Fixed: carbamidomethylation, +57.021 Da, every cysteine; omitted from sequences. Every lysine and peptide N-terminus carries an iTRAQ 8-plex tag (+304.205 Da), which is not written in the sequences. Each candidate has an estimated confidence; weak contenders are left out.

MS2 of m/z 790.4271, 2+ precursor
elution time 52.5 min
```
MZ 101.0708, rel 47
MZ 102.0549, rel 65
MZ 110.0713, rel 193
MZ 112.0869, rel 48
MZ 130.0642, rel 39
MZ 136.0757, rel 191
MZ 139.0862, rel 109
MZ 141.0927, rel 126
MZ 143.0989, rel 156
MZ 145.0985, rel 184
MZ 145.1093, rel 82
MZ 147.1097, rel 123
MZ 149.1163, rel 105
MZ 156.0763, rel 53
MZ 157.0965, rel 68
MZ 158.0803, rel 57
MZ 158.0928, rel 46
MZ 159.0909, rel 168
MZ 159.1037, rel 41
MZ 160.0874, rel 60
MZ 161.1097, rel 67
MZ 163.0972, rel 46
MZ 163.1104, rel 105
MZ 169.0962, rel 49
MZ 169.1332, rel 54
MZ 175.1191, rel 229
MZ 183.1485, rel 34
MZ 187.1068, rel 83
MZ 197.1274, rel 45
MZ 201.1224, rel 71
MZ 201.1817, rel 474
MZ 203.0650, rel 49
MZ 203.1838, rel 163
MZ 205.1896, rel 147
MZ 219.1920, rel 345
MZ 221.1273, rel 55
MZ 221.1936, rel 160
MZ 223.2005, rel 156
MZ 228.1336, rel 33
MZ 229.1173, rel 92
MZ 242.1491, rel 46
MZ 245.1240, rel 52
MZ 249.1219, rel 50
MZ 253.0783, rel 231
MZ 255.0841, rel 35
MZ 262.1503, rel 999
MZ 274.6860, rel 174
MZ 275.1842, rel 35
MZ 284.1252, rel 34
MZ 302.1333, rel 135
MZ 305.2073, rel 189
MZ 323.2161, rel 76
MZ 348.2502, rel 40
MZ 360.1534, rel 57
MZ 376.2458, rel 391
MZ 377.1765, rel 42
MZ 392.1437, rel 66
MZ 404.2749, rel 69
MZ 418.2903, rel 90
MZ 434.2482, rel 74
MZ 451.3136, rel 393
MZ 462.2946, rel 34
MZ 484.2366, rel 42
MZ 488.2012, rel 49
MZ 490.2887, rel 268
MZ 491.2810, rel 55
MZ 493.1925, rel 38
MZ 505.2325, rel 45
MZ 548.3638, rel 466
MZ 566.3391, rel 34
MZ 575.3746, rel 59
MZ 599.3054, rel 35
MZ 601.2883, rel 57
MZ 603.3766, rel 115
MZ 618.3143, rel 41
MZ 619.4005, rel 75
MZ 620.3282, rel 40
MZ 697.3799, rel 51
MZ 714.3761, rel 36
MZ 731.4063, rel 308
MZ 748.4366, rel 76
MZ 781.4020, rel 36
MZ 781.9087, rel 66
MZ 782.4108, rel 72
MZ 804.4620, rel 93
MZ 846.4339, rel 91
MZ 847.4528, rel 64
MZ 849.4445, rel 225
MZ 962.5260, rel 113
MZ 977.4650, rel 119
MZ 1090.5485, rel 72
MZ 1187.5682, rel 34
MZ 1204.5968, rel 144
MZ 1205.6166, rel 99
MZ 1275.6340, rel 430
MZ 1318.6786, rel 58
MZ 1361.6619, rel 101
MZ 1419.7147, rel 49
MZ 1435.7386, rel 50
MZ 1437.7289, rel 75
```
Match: ANIMDLLQDSR
Estimated probability: 99%
Lower-ranked matches: none in contention
Precursor error: +3.4 ppm | Intensity explained: 34% | Order not fixed by the main ion series: none
Annotated peaks: 101.0708 is Imm-Q; 112.0869 is Imm-R-17; 158.0928 is y1-17; 175.1191 is y1; 245.1240 is y2-17; 262.1503 is y2; 348.2502 is a1; 360.1534 is y3-17; 376.2458 is b1; 377.1765 is y3; 462.2946 is a2; 488.2012 is y4-17; 490.2887 is b2; 505.2325 is y4; 575.3746 is a3; 601.2883 is y5-17; 603.3766 is b3; 618.3143 is y5; 714.3761 is y6-17; 731.4063 is y6; 781.9087 is prec-17(2+); 782.4108 is prec-17(2+) iso1; 846.4339 is y7; 849.4445 is b5; 962.5260 is b6; 977.4650 is y8; 1090.5485 is y9; 1187.5682 is y10-17; 1204.5968 is y10; 1318.6786 is b9

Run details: The origin of the sample is Penaeus vannamei. Sample conditions: material: hepatopancreas; treatment: white spot syndrome virus infection; time: 12 h post infection. Enzymatic digestion was performed using trypsin. The measurements were made on Q Exactive HF.